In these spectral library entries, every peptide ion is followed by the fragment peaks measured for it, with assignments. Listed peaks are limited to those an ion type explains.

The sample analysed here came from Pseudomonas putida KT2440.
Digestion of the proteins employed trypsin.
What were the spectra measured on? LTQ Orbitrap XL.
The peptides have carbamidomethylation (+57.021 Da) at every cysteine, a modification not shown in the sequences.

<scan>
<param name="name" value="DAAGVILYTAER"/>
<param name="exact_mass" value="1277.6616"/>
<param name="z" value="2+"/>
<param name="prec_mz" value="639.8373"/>
<mz_values>101.069 129.064 136.073 143.079 159.073 175.118 187.071 258.107 315.129 386.205 414.197 476.243 752.391 865.477 964.545 1021.567</mz_values>
<intensity_values>0.20 0.07 0.20 0.03 0.19 0.22 0.50 0.26 0.65 0.12 0.23 0.08 0.57 1.00 0.03 0.28</intensity_values>
<ann>"internal-AG-CO" "internal-AG" "imm Y" "internal-AA" "a2" "y1" "b2" "b3" "b4" "a5" "b5" "y4" "y6" "y7" "y8" "y9"</ann>
</scan>
Confidence: secure

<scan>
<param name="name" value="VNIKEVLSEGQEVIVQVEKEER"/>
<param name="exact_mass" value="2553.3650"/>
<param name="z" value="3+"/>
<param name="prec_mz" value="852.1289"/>
<mz_values>214.118 304.161 663.848 683.400 789.410 796.495 879.943 917.472 936.485 936.987 986.023 1016.537 1050.535 1114.587 1129.618</mz_values>
<intensity_values>1.00 0.09 0.34 0.09 0.23 0.11 0.25 0.62 0.27 0.37 0.23 0.98 0.60 0.25 0.76</intensity_values>
<ann>"b2" "y2" "b12++" "b6" "y6" "b7" "y15++" "y7" "y16++" "y16++ isotope" "y17++" "y8" "y18++" "y19++" "y9"</ann>
</scan>
Confidence: secure